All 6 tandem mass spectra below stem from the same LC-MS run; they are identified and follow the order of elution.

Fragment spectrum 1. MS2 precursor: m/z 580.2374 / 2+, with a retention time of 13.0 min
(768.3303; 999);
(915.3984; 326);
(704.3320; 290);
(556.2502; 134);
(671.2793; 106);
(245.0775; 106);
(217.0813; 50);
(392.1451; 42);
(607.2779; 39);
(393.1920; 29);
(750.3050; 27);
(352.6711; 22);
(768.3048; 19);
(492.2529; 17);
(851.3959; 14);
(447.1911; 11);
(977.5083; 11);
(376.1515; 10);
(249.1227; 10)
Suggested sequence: DEFPDYAM(ox)R
Match probability: 99%
PTMs: oxidation on M8 | Monoisotopic mass: 1158.4652 Da | Matched intensity: 96% | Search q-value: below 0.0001
Assignments: y6 768.33 | y7 915.40 | y6-64 704.33 | y4 556.25 | y5 671.28 | b2 245.08 | a2 217.08 | b3 392.15 | y5-64 607.28 | y3 393.19 | y4-64 492.25 | y7-64 851.40 | y6-17^2 376.15

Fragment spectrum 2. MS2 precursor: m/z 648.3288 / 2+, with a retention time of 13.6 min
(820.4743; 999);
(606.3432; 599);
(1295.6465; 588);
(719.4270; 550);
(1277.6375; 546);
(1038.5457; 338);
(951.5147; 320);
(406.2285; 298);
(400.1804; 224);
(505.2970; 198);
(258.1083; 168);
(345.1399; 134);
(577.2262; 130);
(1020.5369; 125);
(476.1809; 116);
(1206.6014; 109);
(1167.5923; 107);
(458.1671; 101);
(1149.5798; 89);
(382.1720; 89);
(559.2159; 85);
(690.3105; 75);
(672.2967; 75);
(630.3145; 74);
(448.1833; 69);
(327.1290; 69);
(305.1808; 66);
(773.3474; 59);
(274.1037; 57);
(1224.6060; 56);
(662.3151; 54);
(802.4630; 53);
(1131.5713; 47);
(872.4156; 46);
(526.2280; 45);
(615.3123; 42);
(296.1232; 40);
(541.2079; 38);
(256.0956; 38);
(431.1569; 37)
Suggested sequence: AGESMTLTVTASK
Match probability: 99%
PTMs: none | Monoisotopic mass: 1294.6439 Da | Matched intensity: 82% | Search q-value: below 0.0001
Assignments: y8 820.47 | y6 606.34 | p 1295.65 | y7 719.43 | y10 1038.55 | y9 951.51 | y4 406.23 | y5 505.30 | b3 258.11 | b4 345.14 | b6 577.23 | y10-18 1020.54 | b5 476.18 | y12-18 1206.60 | y11 1167.59 | b5-18 458.17 | y11-18 1149.58 | b6-18 559.22 | b7 690.31 | b7-18 672.30 | a5 448.18 | b4-18 327.13 | y3 305.18 | b8-18 773.35 | internal-GES 274.10 | y12 1224.61 | a7 662.32 | y8-18 802.46 | b9-18 872.42

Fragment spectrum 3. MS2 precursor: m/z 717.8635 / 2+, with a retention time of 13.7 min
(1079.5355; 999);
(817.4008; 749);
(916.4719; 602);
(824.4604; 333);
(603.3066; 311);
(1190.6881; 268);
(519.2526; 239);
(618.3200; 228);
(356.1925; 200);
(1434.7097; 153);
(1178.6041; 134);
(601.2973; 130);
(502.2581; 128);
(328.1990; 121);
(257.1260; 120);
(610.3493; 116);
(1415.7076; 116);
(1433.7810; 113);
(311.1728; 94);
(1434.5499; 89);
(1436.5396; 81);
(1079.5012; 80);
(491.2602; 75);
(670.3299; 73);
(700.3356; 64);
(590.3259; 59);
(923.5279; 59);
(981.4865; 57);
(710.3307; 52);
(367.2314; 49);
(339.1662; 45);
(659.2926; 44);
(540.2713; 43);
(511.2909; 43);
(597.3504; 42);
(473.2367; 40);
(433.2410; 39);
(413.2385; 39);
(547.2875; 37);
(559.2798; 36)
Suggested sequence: ANAVYVVDTPETR
Match probability: 99%
PTMs: none | Monoisotopic mass: 1433.7151 Da | Matched intensity: 68% | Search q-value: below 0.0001
Assignments: y9 1079.54 | y7 817.40 | y8 916.47 | y5 603.31 | b5 519.25 | b6 618.32 | b4 356.19 | y10 1178.60 | b6-17 601.30 | y4 502.26 | a4 328.20 | b3 257.13 | a5 491.26 | y6-18 700.34 | a6 590.33 | b4-17 339.17 | y9^2 540.27 | internal-AVYV 433.24

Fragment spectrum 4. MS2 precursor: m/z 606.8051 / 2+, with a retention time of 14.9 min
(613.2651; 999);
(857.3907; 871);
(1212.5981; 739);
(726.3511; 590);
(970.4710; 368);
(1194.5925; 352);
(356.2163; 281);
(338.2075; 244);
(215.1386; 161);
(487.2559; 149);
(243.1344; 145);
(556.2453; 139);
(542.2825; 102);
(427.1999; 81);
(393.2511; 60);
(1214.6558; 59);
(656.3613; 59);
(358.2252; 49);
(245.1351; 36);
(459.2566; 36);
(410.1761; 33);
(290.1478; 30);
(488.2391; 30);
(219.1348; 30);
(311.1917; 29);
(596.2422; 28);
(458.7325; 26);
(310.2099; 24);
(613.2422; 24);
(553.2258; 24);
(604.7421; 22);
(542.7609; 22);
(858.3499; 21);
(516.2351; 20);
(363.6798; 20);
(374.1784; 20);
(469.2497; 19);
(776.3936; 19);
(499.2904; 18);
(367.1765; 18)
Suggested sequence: ELIMLGEHDR
Match probability: 99%
PTMs: none | Monoisotopic mass: 1211.5969 Da | Matched intensity: 83% | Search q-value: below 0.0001
Assignments: y5 613.27 | y7 857.39 | p 1212.60 | y6 726.35 | y8 970.47 | b3 356.22 | b3-18 338.21 | a2 215.14 | b4 487.26 | b2 243.13 | y4 556.25 | y9^2 542.28 | y3 427.20 | y3-17 410.18 | y2 290.15 | y5-17 596.24 | y6^2 363.68 | b4-18 469.25

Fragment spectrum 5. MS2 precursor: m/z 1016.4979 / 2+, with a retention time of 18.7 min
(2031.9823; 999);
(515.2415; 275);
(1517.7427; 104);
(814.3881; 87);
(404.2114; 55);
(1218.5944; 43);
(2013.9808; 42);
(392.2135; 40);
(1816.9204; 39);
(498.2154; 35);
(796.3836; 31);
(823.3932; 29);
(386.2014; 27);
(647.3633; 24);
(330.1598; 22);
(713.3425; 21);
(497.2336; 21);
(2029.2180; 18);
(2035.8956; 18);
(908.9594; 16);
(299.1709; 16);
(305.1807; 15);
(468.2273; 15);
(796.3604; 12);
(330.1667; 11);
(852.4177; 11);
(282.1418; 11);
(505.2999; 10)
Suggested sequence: SELGQPTTPEMVDAALSTGK
Match probability: 90%
PTMs: none | Monoisotopic mass: 2030.9830 Da | Matched intensity: 86% | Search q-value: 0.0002
Assignments: p 2031.98 | b5 515.24 | y15 1517.74 | b8 814.39 | y12 1218.59 | y4 392.21 | b5-17 498.22 | b8-18 796.38 | y16^2 823.39 | y7 647.36 | b7 713.34 | b5-18 497.23 | internal-LGQ 299.17 | y3 305.18 | b3 330.17 | y5 505.30

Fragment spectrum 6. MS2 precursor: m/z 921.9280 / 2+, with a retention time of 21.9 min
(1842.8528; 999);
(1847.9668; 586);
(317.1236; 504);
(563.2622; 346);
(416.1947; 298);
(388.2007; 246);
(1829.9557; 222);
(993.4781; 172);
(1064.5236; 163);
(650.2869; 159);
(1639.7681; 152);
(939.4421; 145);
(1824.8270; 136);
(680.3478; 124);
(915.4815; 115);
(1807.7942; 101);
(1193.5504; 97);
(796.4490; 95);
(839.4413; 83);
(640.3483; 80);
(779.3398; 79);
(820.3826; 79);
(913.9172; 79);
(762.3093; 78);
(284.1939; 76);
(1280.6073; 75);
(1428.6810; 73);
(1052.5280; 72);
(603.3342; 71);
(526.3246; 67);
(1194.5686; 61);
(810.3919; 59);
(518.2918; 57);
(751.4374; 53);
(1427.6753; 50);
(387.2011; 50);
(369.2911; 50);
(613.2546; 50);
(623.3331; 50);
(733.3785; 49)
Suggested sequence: MANVFSEANFEDEVLK
Match probability: 90%
PTMs: none | Monoisotopic mass: 1841.8506 Da | Matched intensity: 56% | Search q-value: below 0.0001
Assignments: p 1842.85 | b3 317.12 | b5 563.26 | b4 416.19 | a4 388.20 | y8 993.48 | y9 1064.52 | b6 650.29 | y10 1193.55 | b7 779.34 | b7-17 762.31 | y11 1280.61 | y12 M+1 1428.68 | y5 603.33 | y12 1427.68

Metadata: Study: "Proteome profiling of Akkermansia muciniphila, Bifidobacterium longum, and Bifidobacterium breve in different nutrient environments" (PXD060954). The analysed material came from Akkermansia muciniphila ATCC BAA-835. Cell pellets lysed in 8 M urea, reduced, FASP alkylation and trypsin digestion, C18 ZipTip desalting; nanoElute C18 (25 cm Aurora) separation on a timsTOF Pro in positive DDA-PASEF mode; spectral counting (NSAF) quantification. Experimental condition: strain: ATCC BAA-835; treatment: monoculture; medium: BHI base medium; material: cell pellet; time: 24 h. Enzymatic digestion was performed using trypsin. The instrument was timsTOF Pro.